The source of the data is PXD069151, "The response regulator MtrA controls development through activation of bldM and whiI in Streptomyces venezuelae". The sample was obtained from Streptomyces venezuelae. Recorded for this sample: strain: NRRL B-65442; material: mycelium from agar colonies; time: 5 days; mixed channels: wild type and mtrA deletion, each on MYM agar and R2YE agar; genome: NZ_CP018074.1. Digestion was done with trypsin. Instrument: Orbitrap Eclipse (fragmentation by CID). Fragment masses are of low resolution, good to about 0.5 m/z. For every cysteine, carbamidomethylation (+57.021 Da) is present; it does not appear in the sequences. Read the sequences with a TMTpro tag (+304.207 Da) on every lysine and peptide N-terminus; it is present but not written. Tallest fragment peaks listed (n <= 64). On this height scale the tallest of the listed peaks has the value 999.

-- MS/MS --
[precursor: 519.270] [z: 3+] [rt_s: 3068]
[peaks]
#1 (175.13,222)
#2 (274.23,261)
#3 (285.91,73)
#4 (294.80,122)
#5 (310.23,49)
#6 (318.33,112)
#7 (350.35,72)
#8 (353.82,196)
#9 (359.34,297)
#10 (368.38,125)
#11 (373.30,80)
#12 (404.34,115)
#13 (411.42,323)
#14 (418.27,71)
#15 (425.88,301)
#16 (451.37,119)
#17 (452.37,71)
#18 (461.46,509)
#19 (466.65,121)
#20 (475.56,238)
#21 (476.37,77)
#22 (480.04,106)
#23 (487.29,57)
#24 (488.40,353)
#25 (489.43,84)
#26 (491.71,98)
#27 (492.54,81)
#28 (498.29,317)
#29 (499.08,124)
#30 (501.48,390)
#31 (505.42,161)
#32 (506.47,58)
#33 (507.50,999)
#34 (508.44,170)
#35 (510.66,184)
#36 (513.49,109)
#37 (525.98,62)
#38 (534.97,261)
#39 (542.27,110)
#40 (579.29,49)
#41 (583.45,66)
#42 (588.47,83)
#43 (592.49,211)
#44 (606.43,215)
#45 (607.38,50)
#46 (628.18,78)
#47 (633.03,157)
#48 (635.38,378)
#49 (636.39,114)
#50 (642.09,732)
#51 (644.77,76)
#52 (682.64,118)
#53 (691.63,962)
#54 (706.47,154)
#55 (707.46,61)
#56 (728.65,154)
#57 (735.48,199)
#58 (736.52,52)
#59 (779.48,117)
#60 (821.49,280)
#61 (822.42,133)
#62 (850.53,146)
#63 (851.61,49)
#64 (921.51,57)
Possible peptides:
1. VTTEDAM(ox)DVVR, almost certain
Mods: oxidation on M7
Molecular formula: C58[13C]7H111N15[15N]2O24S
Theoretical neutral mass: 1554.7884 Da
Matched intensity: 62%
Backbone bonds with an ion: 10 of 10
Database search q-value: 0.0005
From protein: Acetylglutamate kinase (argB, A0A5P2B6D9)
Observed mass: 1554.788 Da
Peak identities: 175.13 (y1), 274.23 (y2), 318.33 (y5^2+), 353.82 (y6^2+), 373.30 (y3), 404.34 (b1), 411.42 (y7^2+), 425.88 (b5^2+), 461.46 (b6^2+), 487.29 (b2-H2O), 488.40 (y4), 489.43 (y4 isotope), 505.42 (b2), 506.47 (b2 isotope), 513.49 (precursor-H2O^3+), 525.98 (b7-H2O^2+), 534.97 (b7^2+), 583.45 (b8-H2O^2+), 588.47 (b3-H2O), 592.49 (b8^2+), 606.43 (b3), 607.38 (b3 isotope), 633.03 (b9-H2O^2+), 635.38 (y5), 636.39 (y5 isotope), 642.09 (b9^2+), 682.64 (b10-H2O^2+), 691.63 (b10^2+), 706.47 (y6), 735.48 (b4), 736.52 (b4 isotope), 821.49 (y7), 822.42 (y7 isotope), 850.53 (b5), 851.61 (b5 isotope), 921.51 (b6)